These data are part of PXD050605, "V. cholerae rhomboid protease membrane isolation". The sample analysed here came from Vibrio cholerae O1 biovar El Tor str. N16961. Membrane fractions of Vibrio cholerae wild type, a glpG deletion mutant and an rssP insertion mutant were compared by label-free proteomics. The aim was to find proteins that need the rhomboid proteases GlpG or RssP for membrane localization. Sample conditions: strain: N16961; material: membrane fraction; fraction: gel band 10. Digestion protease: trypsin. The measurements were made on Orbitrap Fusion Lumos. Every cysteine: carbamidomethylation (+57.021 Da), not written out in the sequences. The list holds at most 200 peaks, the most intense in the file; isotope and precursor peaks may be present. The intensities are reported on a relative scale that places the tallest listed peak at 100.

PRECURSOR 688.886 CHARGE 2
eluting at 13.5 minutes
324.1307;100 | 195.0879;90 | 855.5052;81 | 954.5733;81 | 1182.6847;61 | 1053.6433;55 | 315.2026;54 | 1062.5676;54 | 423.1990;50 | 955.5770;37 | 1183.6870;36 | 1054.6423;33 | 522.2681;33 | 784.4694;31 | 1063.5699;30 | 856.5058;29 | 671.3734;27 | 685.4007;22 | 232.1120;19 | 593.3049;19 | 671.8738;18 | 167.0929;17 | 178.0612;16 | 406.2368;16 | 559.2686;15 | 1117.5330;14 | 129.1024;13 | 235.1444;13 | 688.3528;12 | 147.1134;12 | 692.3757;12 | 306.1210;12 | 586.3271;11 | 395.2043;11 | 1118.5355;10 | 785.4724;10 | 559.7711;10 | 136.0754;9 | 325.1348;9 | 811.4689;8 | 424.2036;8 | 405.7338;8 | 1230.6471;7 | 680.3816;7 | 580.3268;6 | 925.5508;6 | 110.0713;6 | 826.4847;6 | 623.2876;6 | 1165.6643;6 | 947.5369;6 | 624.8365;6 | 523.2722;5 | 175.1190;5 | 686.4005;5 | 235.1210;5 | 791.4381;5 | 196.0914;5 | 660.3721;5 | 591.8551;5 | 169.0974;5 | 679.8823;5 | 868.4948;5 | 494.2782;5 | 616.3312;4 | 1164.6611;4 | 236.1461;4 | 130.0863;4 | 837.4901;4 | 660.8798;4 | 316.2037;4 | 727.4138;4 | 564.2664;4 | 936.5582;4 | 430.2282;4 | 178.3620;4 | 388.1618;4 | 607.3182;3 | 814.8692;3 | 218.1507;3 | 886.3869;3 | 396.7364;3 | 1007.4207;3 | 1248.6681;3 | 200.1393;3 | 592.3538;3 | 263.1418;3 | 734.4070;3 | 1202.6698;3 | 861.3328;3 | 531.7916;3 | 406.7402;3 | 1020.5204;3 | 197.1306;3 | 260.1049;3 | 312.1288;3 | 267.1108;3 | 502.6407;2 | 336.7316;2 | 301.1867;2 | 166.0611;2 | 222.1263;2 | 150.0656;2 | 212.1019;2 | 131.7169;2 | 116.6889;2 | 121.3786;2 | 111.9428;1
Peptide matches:
* GHEVVAVVRDPAK (99%)
Mods: none; Elemental formula: C60H101N19O18; Share of listed intensity explained: 77%; Cleavages seen: 12 of 12; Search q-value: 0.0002; Protein's organism: Vibrio cholerae; Precursor neutral mass: 1375.757 Da
What each peak is:
- 324.1307: b3
- 195.0879: b2
- 855.5052: y8
- 954.5733: y9
- 1182.6847: y11
- 1053.6433: y10
- 315.2026: y3
- 1062.5676: b10
- 423.1990: b4
- 955.5770: y9 13C
- 1183.6870: y11 13C
- 1054.6423: y10 13C
- 522.2681: b5
- 784.4694: y7
- 1063.5699: b10 13C
- 856.5058: y8 13C
- 685.4007: y6
- 593.3049: b6
- 167.0929: a2
- 129.1024: y1-H2O
- 147.1134: y1
- 692.3757: b7
- 306.1210: b3-H2O
- 586.3271: y5
- 395.2043: a4
- 785.4724: y7 13C
- 325.1348: b3 13C
- 424.2036: b4 13C
- 1230.6471: b12
- 680.3816: precursor-NH3²⁺
- 110.0713: imm H
- 1165.6643: y11-NH3
- 947.5369: b9
- 523.2722: b5 13C
- 686.4005: y6 13C
- 791.4381: b8
- 196.0914: b2 13C
- 660.3721: y12²⁺
- 169.0974: internal PA
- 679.8823: precursor-H2O²⁺
- 1164.6611: y11-H2O
- 130.0863: y1-NH3
- 837.4901: y8-H2O
- 660.8798: y12²⁺ 13C
- 316.2037: y3 13C
- 936.5582: y9-H2O
- 430.2282: y4
- 607.3182: b12-NH3²⁺
- 218.1507: y2
- 200.1393: y2-H2O
- 1202.6698: a12
- 531.7916: b10²⁺
- 267.1108: internal HE